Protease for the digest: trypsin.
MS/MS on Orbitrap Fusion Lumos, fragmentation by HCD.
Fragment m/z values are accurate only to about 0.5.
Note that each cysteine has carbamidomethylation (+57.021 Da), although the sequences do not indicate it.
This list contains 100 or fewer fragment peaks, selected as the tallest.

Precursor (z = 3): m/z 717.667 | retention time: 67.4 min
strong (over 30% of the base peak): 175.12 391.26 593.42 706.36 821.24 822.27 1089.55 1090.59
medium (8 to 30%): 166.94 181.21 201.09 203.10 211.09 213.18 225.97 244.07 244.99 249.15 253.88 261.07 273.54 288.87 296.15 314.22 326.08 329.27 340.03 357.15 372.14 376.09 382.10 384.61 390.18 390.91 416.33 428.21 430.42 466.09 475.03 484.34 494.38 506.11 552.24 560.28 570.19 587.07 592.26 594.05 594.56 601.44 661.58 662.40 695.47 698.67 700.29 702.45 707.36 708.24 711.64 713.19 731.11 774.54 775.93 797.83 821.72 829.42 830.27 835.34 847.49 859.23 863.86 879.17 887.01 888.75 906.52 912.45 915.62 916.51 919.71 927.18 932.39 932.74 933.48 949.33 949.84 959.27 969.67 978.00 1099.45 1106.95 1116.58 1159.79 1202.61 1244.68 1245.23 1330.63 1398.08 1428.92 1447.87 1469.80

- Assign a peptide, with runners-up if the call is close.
  MEERDLLSDLQDISDSER
Match probability: 0.99
Lower-ranked matches: nothing close

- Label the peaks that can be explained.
  y1 (175.12), b2 (261.07), b3-H2O (372.14), b3 (390.18), y3 (391.26), y4 (506.11), y5 (593.42), y6 (706.36), y6 iso1 (707.36), b6 (774.54), y7 (821.24), y8-NH3 (932.39), y8 (949.33), b9 (1089.55), b9 iso1 (1090.59), b10 (1202.61), b11 (1330.63)

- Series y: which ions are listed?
  y1, y3, y4, y5, y6, y7 and y8.

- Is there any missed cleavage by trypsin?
  1 altogether: after R4.

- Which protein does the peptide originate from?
  Cyclin-dependent kinase 11A (CDK11A, Q9UQ88), residues 258 to 275; the same sequence is also encoded elsewhere (other genes: 1).

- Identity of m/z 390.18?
  The peak at m/z 390.18 comes from b3, that is, the first 3 residues (MEE), charge 1+.